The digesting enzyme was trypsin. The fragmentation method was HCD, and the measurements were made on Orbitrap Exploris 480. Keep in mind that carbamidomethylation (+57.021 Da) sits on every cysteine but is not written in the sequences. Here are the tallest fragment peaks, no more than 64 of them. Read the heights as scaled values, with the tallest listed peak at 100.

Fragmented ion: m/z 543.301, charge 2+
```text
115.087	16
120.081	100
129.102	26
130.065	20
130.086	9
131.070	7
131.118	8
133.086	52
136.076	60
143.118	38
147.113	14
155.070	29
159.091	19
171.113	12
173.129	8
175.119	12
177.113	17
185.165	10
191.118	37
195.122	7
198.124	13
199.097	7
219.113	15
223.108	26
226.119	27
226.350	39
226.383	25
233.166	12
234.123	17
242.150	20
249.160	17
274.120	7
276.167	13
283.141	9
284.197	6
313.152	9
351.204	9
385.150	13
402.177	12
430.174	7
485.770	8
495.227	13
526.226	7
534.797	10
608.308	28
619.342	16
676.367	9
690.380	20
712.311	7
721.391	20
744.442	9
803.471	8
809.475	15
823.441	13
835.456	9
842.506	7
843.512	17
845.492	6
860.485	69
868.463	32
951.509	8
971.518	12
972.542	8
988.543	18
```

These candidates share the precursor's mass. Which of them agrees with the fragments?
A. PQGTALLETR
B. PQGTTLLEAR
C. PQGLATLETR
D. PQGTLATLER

PQGLATLETR, option C.

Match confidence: 0.99
Fragment matches:
- y1, 175.12
- a2, 198.12
- b2, 226.12
- y2, 276.17
- b3, 283.14
- y9-H2O++, 485.77
- y5, 619.34
- y6, 690.38
- y7, 803.47
- y8, 860.49
- y9-NH3, 971.52
- y9, 988.54